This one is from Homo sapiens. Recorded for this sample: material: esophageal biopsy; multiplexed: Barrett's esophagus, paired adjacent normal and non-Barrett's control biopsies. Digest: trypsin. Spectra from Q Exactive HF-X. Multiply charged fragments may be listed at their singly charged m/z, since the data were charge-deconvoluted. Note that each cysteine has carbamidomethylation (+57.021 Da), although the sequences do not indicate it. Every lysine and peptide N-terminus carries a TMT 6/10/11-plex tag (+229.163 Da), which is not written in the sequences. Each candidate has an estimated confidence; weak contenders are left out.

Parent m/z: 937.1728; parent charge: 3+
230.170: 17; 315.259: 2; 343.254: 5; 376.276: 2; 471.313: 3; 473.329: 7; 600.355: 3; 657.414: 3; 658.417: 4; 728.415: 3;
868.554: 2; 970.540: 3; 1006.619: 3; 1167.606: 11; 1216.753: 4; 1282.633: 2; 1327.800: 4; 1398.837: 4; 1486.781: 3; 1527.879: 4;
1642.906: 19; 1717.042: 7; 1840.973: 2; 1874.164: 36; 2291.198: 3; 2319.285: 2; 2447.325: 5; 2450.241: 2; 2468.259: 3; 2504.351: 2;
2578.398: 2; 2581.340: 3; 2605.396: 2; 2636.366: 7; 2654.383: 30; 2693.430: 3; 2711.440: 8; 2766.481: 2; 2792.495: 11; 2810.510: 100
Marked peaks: 1167.606 y10, 1282.633 y11 +D, 343.254 b1 +L, 471.313 b2 +Q, 600.355 b3 +E, 728.415 b4 +Q, 970.540 b6 +LE, 1327.800 b7 +K, 1398.837 b8 +A, 1527.879 b9 +E, 1642.906 b10 +D, 2447.325 b16, 2504.351 b17 +G, 2605.396 b18 +T, 2450.241 y19-NH3, 315.259 a1, 230.170 intact tag
Best hit: LQEQLEKAEDGSSSKEGTSV
Chance of being right: 99%
Other contenders: none close
Monoisotopic mass: 2808.4961 Da | Precursor mass error: +0.2 ppm | Explained intensity: 27% | Backbone bonds with an ion: 12 of 19 | Protein match: Ribosome-binding protein 1 (RRBP1, Q9P2E9) | Species: Homo sapiens | Order taken from the database: L5-E6, G11-E16, S19-V20